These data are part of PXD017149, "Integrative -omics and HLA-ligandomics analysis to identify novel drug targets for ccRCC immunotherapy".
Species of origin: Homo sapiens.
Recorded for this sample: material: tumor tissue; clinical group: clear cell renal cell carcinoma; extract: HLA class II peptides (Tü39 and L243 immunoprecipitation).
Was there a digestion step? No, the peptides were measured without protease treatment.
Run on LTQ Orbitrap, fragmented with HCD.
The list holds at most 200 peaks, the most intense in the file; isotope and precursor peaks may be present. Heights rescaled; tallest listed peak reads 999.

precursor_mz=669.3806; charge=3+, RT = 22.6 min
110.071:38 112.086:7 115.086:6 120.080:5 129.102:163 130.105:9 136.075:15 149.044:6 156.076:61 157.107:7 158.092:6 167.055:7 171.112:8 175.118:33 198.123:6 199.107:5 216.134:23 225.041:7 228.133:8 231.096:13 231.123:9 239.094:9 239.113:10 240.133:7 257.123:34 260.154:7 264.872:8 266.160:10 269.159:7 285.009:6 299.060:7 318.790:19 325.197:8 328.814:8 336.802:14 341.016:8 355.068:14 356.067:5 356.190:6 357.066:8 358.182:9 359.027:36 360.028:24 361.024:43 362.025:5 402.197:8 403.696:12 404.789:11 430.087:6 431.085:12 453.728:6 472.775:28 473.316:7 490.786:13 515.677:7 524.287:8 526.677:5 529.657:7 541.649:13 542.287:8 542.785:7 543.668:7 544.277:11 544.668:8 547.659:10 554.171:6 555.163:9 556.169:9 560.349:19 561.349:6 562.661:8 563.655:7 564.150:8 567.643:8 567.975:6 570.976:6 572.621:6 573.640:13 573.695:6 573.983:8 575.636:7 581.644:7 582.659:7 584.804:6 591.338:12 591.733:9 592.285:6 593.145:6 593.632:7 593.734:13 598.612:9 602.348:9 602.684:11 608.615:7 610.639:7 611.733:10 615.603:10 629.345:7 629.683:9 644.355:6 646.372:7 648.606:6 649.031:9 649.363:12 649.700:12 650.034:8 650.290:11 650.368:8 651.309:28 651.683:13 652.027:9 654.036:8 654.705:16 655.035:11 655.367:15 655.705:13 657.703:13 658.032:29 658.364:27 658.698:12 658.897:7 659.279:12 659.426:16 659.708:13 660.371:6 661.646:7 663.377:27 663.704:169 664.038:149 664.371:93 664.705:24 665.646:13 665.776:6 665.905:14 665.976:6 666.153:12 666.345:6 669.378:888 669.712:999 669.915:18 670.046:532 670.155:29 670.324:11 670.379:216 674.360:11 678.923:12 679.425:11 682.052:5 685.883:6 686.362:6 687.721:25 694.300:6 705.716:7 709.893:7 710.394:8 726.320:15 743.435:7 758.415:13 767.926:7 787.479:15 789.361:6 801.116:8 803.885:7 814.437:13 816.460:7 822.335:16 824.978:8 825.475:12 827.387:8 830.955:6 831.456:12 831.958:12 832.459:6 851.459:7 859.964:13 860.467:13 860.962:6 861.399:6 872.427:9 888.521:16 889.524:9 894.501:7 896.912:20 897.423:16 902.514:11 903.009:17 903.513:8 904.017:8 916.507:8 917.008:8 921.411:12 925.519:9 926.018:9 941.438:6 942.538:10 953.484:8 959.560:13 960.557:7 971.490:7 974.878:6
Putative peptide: SNRYERLKATQVSKGIR
Confidence: 0.99
PTMs: none
Chemical formula: C85H148N30O26
Cleavages seen: 13 of 16
Protein: Gelsolin (GSN, P06396)
Position in protein: 232-248
Neutral mass: 2005.120 Da
Peak identities: y1 = 175.118; y4 = 473.316; y5 = 560.349; y6 = 659.426; y7 = 787.479; y8 = 888.521; y9 = 959.560; y12(2+) = 678.923; y13(2+) = 743.435; y14(2+) = 824.978; b3 = 358.182; b5 = 650.290; b6(2+) = 403.696; b8(2+) = 524.287; b11(2+) = 674.360; b14(2+) = 831.456; b15(2+) = 859.964; b16(2+) = 916.507; y1-18 = 157.107; y1-17 = 158.092; y9-17 = 942.538; y14-17(2+) = 816.460; y15-17(2+) = 894.501; b6-17 = 789.361; b15-17(2+) = 851.459; precursor-18(3+) = 663.377; precursor-17(3+) = 663.704; precursor(3+) = 669.378; immonium R-17 = 112.086; immonium Y = 136.075; y5 M+1 = 561.349; precursor-17(3+) M+1 = 664.038; precursor-17(3+) M+2 = 664.371; precursor-17(3+) M+3 = 664.705; precursor(3+) M+1 = 669.712; precursor(3+) M+2 = 670.046; precursor(3+) M+3 = 670.379; y12(2+) M+1 = 679.425; y14(2+) M+1 = 825.475; b14(2+) M+1 = 831.958; b14(2+) M+2 = 832.459; b15(2+) M+1 = 860.467; b15(2+) M+2 = 860.962; y8 M+1 = 889.524; b16(2+) M+1 = 917.008; y9 M+1 = 960.557
Apparently also in the isolation window: SKADYEKHKVYACEVTH (3+, m/z 669.99): y1 = 156.076; b2 = 216.134; y2 = 257.123; y3 = 356.190; b4 = 402.197; y6 = 659.279; b6 = 694.300; y8 = 921.411